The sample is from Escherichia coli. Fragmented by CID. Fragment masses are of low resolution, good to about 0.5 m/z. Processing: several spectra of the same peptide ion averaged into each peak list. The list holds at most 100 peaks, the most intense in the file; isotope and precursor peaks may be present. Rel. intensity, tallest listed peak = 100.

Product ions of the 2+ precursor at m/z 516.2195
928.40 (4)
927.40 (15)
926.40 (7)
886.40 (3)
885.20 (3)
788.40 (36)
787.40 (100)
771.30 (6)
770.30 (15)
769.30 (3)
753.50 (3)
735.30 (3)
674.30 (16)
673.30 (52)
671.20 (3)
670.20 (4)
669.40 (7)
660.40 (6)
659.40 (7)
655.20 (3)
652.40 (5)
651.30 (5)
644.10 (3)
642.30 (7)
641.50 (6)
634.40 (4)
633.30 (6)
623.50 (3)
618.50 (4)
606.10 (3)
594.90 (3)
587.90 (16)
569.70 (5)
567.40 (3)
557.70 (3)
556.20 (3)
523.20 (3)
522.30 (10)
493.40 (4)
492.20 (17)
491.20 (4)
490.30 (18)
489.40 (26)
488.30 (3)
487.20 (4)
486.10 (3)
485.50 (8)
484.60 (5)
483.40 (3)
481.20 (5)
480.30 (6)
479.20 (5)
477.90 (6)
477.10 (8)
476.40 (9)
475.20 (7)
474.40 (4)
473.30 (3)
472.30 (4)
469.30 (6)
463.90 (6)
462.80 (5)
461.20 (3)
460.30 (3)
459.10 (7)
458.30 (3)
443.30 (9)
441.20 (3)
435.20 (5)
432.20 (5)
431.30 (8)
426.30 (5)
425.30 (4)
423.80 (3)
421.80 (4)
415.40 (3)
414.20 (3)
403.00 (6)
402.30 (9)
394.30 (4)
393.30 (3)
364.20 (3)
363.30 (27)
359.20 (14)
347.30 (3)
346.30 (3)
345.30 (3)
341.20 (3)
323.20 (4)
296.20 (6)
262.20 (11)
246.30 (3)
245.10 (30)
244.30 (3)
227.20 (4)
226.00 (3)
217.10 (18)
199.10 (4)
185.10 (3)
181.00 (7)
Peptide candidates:
1. DENYFTDK (confidence 99%)
Modified residues: none
Molecular formula: C45H62N10O18
Calculated monoisotopic mass: 1030.4244 Da
Matched intensity: 48%
Bond coverage: 5 of 7
Source protein: Tellurite methyltransferase (tehB, P25397)
Location: 5-12
Order not fixed by the main ion series: D1-E2, D7-K8
Identified fragments:
y(2): 262.20
y(3): 363.30
y(5): 673.30
y(6): 787.40
b(2): 245.10
b(3): 359.20
b(4): 522.30
b(5): 669.40
b(6): 770.30
y(4)-18: 492.20
b(2)-18: 227.20
b(3)-18: 341.20
b(5)-18: 651.30
a(2): 217.10
y(3)+i: 364.20
y(4)-18+i: 493.40
b(4)+i: 523.20
y(5)+i: 674.30
b(6)+i: 771.30
y(6)+i: 788.40